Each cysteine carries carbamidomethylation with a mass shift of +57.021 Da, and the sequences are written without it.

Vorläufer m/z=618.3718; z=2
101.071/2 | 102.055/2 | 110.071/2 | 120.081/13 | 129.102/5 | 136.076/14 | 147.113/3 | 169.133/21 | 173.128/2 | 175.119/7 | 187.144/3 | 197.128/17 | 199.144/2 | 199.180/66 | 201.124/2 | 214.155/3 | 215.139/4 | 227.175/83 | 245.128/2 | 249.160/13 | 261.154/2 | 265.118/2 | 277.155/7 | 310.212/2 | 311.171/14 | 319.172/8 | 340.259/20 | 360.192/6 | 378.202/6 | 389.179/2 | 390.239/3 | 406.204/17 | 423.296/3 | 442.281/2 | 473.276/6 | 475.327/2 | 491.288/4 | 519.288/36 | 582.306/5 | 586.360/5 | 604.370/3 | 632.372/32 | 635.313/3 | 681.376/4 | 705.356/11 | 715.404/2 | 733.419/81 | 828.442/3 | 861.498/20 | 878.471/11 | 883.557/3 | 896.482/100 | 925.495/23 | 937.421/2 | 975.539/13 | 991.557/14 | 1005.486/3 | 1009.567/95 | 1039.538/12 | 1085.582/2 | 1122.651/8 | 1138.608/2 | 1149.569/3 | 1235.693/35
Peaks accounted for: 175.12 (y1 +R); 319.17 (y3 +GS); 406.20 (y4 +S); 519.29 (y5 +I); 632.37 (y6 +I); 733.42 (y7 +T); 896.48 (y8 +Y); 1009.57 (y9 +L); 1122.65 (y10 +L); 227.18 (b2 +LL); 340.26 (b3 +L); 604.37 (b5 +YT); 389.18 (y4-17); 715.40 (y7-18); 878.47 (y8-18); 991.56 (y9-18); 586.36 (b5-18); 199.18 (a2); 173.13 (int(IS-28)); 187.14 (int(TI-28)); 197.13 (int(TI-18)); 201.12 (int(IS)); 215.14 (int(TI)); 249.16 (int(LY-28)); 265.12 (int(YT)); 277.16 (int(LY)); 360.19 (int(LYT-18)); 378.20 (int(LYT)); 390.24 (int(LLY)); 491.29 (int(LLYT)); 136.08 (Imm-Y)
What it could be:
- LLLYTIISGSR, confident
Modifications: none
Monoisotopic mass: 1234.7285 Da
Precursor error: +0.4 ppm
Share of listed intensity explained: 75%
Bond coverage: 9 of 10
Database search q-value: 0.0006
Neutral mass: 1234.729 Da

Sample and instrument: Sample origin: Nicotiana benthamiana. The sample: material: leaf nuclear fractions and isolated Cajal bodies; extract: fluorescence-activated sorted nuclei and particles, crosslink reversed; method: label-free, Orbitrap Exploris 480, top20 HCD; pooled peak list. The protease here was trypsin. Multiply charged fragments may be listed at their singly charged m/z, since the data were charge-deconvoluted.